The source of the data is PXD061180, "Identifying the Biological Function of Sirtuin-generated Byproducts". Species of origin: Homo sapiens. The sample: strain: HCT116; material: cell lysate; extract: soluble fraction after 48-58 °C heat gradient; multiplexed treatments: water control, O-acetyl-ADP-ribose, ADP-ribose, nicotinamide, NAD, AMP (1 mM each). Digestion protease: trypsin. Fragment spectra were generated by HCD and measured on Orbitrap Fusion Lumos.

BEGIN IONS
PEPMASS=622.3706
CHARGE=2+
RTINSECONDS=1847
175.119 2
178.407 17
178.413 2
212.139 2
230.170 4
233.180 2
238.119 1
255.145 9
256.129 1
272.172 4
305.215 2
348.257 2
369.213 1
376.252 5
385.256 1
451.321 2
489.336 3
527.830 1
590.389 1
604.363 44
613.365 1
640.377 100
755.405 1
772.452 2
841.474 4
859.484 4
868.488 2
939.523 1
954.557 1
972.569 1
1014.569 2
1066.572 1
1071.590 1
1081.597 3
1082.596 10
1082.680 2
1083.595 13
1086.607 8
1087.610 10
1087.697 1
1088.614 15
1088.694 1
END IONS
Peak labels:
| m/z | ion |
|---|---|
| 175.119 | y1+ +R |
| 272.172 | y2+ +P |
| 385.256 | y3+ +L |
| 640.377 | y6+ +PAS |
| 755.405 | y7+ +D |
| 868.488 | y8+ +L |
| 376.252 | b1+ +(+304.21)-A |
| 489.336 | b2+ +L |
| 604.363 | b3+ +D |
| 772.452 | b5+ +PA |
| 859.484 | b6+ +S |
| 972.569 | b7+ +L |
| 255.145 | y2-NH3+ |
| 841.474 | b6-H2O+ |
| 954.557 | b7-H2O+ |
| 348.257 | a1+ |
| 613.365 | precursor-H2O++ |
| 238.119 | int PAS-H2O |
| 256.129 | int PAS |
| 369.213 | int PASL |
| 305.215 | intact tag |
Plausible peptides: {"(+304.21)-ALDPASLPR": "almost certain"}
Modifications: a TMTpro tag on the N-terminus | Explained intensity: 66% | Bonds covered: 7 of 8 | From protein: Protein THEMIS2 (THEMIS2, Q5TEJ8) | Location: 12-20 | Taxon: Homo sapiens | Order taken from the database: P4-A5